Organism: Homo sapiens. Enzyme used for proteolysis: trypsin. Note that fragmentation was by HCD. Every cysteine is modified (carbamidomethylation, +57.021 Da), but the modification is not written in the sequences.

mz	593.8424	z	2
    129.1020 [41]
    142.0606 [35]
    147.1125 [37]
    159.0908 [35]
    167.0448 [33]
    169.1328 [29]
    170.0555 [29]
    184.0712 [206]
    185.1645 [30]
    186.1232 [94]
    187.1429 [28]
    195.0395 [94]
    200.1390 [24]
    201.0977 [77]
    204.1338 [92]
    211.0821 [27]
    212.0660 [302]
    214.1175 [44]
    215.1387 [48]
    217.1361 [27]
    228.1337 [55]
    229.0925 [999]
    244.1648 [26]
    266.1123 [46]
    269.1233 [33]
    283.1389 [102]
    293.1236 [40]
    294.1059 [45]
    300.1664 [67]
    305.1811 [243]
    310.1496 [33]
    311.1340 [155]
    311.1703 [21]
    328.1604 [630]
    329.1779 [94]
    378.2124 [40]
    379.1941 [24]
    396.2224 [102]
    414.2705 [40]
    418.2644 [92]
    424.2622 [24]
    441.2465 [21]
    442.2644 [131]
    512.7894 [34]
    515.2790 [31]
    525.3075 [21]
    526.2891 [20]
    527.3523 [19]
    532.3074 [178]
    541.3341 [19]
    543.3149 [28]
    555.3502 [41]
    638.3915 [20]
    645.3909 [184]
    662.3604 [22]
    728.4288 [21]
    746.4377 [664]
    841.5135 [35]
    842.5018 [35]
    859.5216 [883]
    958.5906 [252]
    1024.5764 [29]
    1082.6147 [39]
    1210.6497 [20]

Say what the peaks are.
129.1020 → y1-H2O
147.1125 → y1
186.1232 → y2-H2O
187.1429 → int. IT-CO
200.1390 → int. LN-CO
201.0977 → a2
204.1338 → y2
211.0821 → b2-H2O
212.0660 → b2-NH3
214.1175 → int. NV
215.1387 → int. IT
228.1337 → int. LN
229.0925 → b2
300.1664 → a3
305.1811 → y3
310.1496 → b3-H2O
311.1340 → b3-NH3
328.1604 → b3
418.2644 → y4
441.2465 → b4
442.2644 → int. ITLN
515.2790 → y5-NH3
532.3074 → y5
645.3909 → y6
728.4288 → y7-H2O
746.4377 → y7
841.5135 → y8-H2O
842.5018 → y8-NH3
859.5216 → y8
958.5906 → y9

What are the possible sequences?
#1 NNVITLNITGK [99%]

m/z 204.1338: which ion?
The peak at m/z 204.1338 is y2: the last 2 residues (GK), charge 1+.